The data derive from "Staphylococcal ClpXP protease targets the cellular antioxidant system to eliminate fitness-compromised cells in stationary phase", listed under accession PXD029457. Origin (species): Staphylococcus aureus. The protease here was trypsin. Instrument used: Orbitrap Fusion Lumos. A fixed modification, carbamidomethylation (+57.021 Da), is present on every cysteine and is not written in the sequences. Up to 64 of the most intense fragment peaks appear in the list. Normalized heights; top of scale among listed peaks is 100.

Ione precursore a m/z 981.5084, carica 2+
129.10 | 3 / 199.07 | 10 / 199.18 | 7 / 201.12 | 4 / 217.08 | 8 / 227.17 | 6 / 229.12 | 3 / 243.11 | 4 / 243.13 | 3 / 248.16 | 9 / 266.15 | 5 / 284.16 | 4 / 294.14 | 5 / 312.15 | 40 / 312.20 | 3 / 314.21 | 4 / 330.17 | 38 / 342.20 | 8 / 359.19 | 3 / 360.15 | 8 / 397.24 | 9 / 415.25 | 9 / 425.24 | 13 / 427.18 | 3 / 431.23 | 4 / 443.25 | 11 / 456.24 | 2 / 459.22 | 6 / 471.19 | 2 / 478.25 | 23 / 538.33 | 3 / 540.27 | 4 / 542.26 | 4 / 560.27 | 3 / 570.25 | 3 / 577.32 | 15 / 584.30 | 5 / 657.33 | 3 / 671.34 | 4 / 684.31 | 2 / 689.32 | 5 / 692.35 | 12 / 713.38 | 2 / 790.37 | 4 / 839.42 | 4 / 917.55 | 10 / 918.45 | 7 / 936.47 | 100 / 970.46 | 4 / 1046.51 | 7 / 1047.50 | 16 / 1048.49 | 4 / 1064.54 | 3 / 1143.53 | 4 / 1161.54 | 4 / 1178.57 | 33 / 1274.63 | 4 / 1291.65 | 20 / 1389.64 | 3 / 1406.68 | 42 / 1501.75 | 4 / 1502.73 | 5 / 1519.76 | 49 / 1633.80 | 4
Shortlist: {"ESLILDLNQPFDVTETK": "99%"}
PTMs: none | Calculated mass: 1960.9993 Da | Precursor error: +1.5 ppm | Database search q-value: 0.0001 | Neutral mass: 1961.002 Da
Peaks accounted for:
* 936.47 = y8
* 1519.76 = y13
* 1406.68 = y12
* 312.15 = b3-H2O
* 330.17 = b3
* 1178.57 = y10
* 478.25 = y4
* 1291.65 = y11
* 1047.50 = y9-NH3
* 577.32 = y5
* 425.24 = b4-H2O
* 692.35 = y6
* 443.25 = b4
* 199.07 = b2-H2O
* 248.16 = y2
* 415.25 = a4
* 360.15 = int PFD
* 217.08 = b2
* 342.20 = int ILD
* 918.45 = y8-H2O
* 1046.51 = y9-H2O
* 199.18 = int LI-CO
* 459.22 = int PFDV
* 227.17 = int LI
* 1502.73 = y13-NH3
* 689.32 = int PFDVTE
* 1161.54 = y10-NH3
* 243.11 = int NQ
* 201.12 = int SL
* 1501.75 = y13-H2O
* 1274.63 = y11-NH3
* 314.21 = int SLI
* 560.27 = int PFDVT
* 1389.64 = y12-NH3
* 538.33 = b5-H2O
* 129.10 = y1-H2O
* 359.19 = y3-H2O
* 229.12 = int LD
* 456.24 = int LDLN